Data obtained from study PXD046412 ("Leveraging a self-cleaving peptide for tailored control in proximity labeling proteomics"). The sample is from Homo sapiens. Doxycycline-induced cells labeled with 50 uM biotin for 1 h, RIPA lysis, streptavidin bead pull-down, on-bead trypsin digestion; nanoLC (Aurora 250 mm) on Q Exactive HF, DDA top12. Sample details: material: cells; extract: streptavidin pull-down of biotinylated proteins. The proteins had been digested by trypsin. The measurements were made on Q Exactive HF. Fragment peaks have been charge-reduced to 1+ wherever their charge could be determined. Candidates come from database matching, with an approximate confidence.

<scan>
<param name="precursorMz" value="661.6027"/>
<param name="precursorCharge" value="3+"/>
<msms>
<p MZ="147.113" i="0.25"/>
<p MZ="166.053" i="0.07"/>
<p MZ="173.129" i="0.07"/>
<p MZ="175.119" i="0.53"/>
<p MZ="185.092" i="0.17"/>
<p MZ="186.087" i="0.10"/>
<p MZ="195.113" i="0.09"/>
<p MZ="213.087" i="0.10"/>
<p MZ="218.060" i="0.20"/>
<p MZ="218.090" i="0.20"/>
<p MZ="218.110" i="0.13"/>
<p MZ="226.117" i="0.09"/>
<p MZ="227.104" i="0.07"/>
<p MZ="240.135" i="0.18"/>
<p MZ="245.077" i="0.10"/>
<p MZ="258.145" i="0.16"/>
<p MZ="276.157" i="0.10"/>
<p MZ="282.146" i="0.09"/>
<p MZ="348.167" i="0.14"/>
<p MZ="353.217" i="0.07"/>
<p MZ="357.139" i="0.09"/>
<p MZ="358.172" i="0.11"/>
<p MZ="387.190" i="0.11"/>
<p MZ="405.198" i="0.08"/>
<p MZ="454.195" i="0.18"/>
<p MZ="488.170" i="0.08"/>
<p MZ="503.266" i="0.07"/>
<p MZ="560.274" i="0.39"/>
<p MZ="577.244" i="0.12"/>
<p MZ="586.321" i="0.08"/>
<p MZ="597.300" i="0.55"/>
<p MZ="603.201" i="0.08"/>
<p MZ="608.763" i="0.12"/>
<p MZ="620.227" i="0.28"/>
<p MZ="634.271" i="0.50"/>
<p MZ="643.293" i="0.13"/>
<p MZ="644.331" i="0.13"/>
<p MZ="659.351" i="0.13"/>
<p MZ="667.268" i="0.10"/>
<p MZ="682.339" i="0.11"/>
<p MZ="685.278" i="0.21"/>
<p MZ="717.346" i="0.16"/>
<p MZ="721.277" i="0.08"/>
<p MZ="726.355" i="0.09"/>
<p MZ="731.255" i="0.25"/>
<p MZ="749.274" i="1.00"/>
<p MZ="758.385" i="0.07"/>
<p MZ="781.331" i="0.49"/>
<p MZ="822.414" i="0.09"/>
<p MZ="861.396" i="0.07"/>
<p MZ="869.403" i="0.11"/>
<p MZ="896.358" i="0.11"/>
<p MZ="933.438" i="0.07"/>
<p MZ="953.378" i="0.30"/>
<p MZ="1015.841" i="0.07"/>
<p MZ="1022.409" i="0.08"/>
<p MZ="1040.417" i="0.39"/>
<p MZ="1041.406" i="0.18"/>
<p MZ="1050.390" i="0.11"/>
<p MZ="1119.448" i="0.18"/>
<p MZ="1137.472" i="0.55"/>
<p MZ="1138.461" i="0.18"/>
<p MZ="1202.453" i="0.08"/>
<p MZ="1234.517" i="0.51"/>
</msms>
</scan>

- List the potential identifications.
  KNDM(+15.99)DEPPSGDFGGDEEK - 99%

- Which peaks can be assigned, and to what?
  y(1) 147.113, int PS 185.092, int PP 195.113, b(2)-NH3 226.117, int DE 245.077, y(2)-H2O 258.145, y(2) 276.157, int PSGD 357.139, b(3) 358.172, y(3)-H2O 387.190, y(3) 405.198, int PPSGD 454.195, y(5) 577.244, b(5)-NH3 603.201, y(12)-H2O^2 608.763, b(5) 620.227, y(6) 634.271, b(6)-CH4SO 685.278, a(6) 721.277, b(6)-H2O 731.255, b(6) 749.274, y(7) 781.331, y(8) 896.358, y(9) 953.378, y(10)-H2O 1022.409, y(10) 1040.417, y(11)-H2O 1119.448, y(11) 1137.472, b(11)-CH4SO 1138.461, b(11) 1202.453, y(12) 1234.517

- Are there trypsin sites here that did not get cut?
  Missed after K1; count 1.

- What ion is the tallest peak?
  Assignment for m/z 749.274: b(6), i.e. the first 6 residues (KNDMDE), charge 1+.